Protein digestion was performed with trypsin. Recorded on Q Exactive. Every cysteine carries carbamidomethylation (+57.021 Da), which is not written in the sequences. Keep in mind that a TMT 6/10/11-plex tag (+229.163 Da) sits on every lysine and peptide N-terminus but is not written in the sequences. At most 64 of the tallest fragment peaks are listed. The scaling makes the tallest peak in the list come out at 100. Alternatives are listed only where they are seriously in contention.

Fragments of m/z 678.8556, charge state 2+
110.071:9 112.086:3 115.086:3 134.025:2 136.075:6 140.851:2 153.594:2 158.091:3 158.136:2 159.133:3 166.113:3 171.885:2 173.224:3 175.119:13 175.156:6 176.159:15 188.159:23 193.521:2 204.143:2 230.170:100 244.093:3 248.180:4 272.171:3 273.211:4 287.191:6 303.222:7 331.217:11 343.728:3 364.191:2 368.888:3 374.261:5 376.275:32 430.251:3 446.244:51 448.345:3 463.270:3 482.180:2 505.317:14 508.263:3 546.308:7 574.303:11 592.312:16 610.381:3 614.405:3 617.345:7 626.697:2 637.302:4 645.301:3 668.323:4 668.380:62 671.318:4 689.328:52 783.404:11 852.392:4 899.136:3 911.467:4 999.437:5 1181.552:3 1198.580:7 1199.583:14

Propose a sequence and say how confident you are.
TDQN[Deamidated]YEK
Certainty: almost certain

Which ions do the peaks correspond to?
376.275 y1; 505.317 y2; 668.380 y3; 783.404 y4; 911.467 y5; 331.217 b1; 446.244 b2; 574.303 b3; 689.328 b4; 852.392 b5; 671.318 b4-H2O; 303.222 a1; 546.308 a3; 244.093 int(DQ); 136.075 immonium Y; 230.170 whole tag